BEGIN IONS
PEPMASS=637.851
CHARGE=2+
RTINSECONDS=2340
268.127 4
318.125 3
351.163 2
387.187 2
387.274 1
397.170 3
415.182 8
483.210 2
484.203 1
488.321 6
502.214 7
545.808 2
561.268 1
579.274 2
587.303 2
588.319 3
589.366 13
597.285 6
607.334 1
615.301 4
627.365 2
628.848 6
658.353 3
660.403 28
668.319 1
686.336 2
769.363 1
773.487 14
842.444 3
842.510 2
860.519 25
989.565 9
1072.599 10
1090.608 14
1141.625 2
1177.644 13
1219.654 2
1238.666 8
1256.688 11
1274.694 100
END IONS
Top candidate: PSTESLATTLVR (secure)
Bonds covered: 9 of 11
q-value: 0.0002
Species: Caulobacter vibrioides
Measured neutral mass: 1273.687 Da
Cleavage: one end was not made by the enzyme
Identified fragments: 1274.694 = precursor; 660.403 = y6; 860.519 = y8; 1090.608 = y10; 773.487 = y7; 589.366 = y5; 1177.644 = y11; 1072.599 = y10-H2O; 989.565 = y9; 415.182 = b4; 502.214 = b5; 488.321 = y4; 597.285 = b6-H2O; 628.848 = precursor-H2O++; 268.127 = b3-H2O; 615.301 = b6; 397.170 = b4-H2O; 686.336 = b7; 387.187 = a4; 587.303 = a6; 842.510 = y8-H2O; 545.808 = y10++; 668.319 = b7-H2O; 484.203 = b5-H2O; 387.274 = y3

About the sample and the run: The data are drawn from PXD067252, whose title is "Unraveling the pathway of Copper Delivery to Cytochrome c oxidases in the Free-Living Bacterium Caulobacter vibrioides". Species sampled: Caulobacter vibrioides NA1000. The sample: strain: NA1000; material: whole cells. Proteins were cut into peptides with trypsin. Acquired on timsTOF Pro.